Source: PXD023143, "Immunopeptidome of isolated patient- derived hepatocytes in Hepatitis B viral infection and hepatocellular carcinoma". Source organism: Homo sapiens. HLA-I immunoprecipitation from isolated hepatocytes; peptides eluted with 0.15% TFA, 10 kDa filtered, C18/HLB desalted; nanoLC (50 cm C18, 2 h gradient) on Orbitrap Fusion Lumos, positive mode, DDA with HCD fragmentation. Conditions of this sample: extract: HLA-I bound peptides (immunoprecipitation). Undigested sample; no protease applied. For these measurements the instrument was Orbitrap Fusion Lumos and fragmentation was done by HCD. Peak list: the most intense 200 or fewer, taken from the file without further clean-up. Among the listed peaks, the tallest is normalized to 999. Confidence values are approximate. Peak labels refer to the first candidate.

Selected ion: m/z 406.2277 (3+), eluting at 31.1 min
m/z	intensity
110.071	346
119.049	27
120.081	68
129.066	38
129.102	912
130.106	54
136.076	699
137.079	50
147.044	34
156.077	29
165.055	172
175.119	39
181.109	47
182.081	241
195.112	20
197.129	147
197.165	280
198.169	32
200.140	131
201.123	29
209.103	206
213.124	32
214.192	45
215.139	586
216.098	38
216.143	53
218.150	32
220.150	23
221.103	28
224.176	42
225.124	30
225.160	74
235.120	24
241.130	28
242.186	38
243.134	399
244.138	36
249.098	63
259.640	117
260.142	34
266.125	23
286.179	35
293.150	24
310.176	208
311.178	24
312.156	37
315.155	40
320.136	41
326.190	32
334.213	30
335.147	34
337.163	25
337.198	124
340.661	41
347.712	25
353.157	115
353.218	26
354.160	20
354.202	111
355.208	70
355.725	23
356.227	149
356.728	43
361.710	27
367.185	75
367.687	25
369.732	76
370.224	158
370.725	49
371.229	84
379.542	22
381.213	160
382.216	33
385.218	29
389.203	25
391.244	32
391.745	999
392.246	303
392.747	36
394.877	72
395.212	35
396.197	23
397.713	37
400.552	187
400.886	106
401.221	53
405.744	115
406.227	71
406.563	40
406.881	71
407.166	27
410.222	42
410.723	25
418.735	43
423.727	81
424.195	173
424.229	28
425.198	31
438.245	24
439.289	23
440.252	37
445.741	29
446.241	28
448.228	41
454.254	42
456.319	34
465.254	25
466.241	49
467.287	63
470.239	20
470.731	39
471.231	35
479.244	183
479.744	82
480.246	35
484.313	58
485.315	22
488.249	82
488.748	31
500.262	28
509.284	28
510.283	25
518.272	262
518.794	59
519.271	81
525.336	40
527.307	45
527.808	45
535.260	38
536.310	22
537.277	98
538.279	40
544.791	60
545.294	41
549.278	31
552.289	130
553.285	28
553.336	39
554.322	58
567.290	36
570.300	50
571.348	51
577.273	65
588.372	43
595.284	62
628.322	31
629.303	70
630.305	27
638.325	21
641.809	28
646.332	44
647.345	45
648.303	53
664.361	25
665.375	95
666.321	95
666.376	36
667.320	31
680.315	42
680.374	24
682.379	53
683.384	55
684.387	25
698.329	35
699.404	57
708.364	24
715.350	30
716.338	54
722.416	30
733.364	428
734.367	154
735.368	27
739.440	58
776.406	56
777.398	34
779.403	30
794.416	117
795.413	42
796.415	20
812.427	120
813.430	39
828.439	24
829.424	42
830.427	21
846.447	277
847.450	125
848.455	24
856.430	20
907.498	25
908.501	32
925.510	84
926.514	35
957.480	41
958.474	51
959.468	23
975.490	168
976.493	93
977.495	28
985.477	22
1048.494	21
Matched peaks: {"110.071": "immonium H", "136.076": "immonium Y", "137.079": "immonium Y 13C", "181.109": "internal HA-CO", "182.081": "y1", "200.140": "internal AK", "201.123": "internal IS", "209.103": "internal HA", "214.192": "a2", "215.139": "internal IE-CO", "216.098": "internal SQ", "216.143": "internal IE-CO 13C", "224.176": "b2-H2O", "225.124": "internal IE-H2O", "225.160": "b2-NH3", "242.186": "b2", "243.134": "internal IE", "244.138": "internal IE 13C", "259.640": "y4^2+", "260.142": "y4^2+ 13C", "266.125": "internal QH", "286.179": "b5^2+", "293.150": "y2-NH3", "310.176": "y2", "311.178": "y2 13C", "315.155": "y5-NH3^2+", "335.147": "internal SQH-H2O", "337.163": "internal QHA", "337.198": "internal HAK", "353.157": "internal SQH", "353.218": "b3-H2O", "354.160": "internal SQH 13C", "354.202": "b3-NH3", "367.185": "y6^2+", "367.687": "y6^2+ 13C", "381.213": "y3", "382.216": "y3 13C", "400.552": "p-NH3^3+", "400.886": "p-NH3^3+ 13C", "401.221": "p-NH3^3+ 13C2", "406.227": "p^3+", "406.563": "p^3+ 13C", "410.222": "b7-NH3^2+", "410.723": "b7-NH3^2+ 13C", "418.735": "b7^2+", "423.727": "y7^2+", "424.195": "internal SQHA", "424.229": "y7^2+ 13C", "425.198": "internal SQHA 13C", "445.741": "b8-NH3^2+", "446.241": "b8-NH3^2+ 13C", "454.254": "b8^2+", "456.319": "a4", "465.254": "internal QHAK", "466.241": "internal ISQH", "467.287": "b4-NH3", "479.244": "y8-H2O^2+", "479.744": "y8-H2O^2+ 13C", "480.246": "y8-H2O^2+ 13C2", "484.313": "b4", "485.315": "b4 13C", "488.249": "y8^2+", "488.748": "y8^2+ 13C", "500.262": "y4-H2O", "518.272": "y4", "519.271": "y4 13C", "544.791": "y9^2+", "545.294": "y9^2+ 13C", "553.336": "b5-H2O", "554.322": "b5-NH3", "571.348": "b5", "629.303": "y5-NH3", "630.305": "y5-NH3 13C", "646.332": "y5", "682.379": "b6-NH3", "699.404": "b6", "715.350": "y6-H2O", "716.338": "y6-NH3", "733.364": "y6", "734.367": "y6 13C", "735.368": "y6 13C2", "828.439": "y7-H2O", "829.424": "y7-NH3", "830.427": "y7-NH3 13C", "846.447": "y7", "847.450": "y7 13C", "848.455": "y7 13C2", "907.498": "b8", "957.480": "y8-H2O", "975.490": "y8", "976.493": "y8 13C", "977.495": "y8 13C2"}
Peptide matches: {"KIEISQHAKY": 0.99}
Mods: none | Monoisotopic mass: 1215.6612 Da | Explained intensity: 53% | Cleavages seen: 9 of 9 | From protein: Large ribosomal subunit protein eL43 (RPL37A, P61513) | Observed mass: 1215.661 Da | Residues whose order the peaks leave open: none